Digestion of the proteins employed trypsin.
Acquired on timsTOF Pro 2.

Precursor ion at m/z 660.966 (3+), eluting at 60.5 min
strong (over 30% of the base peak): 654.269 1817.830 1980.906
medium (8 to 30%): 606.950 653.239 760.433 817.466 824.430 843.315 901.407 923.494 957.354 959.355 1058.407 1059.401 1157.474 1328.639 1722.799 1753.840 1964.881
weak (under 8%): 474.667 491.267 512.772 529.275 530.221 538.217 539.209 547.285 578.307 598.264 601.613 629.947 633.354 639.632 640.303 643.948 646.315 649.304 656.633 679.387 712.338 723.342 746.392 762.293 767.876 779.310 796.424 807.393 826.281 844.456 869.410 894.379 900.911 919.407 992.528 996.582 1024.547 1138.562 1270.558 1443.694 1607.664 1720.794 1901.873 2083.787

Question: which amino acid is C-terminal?
Residue: lysine (K).

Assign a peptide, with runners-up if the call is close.
YPIEHGIITNW[+3.9949]DDM[+15.9949]EK, good, 90%

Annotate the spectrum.
b9(2+): 512.772
y4: 538.217
p-CH4SO(3+): 639.632
b5: 640.303
y5: 653.239
y6-NH3: 826.281
y6: 843.315
y15-NH3(2+): 900.911
b8: 923.494
y7: 957.354
b9: 1024.547
y8: 1058.407
b11: 1328.639
b12: 1443.694
y14: 1720.794
y15-CH4SO: 1753.840
y15: 1817.830

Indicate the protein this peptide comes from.
Actin, alpha skeletal muscle (ACTA1, P68133), residues 71 to 86 (not unique: other genes encoding it, 3).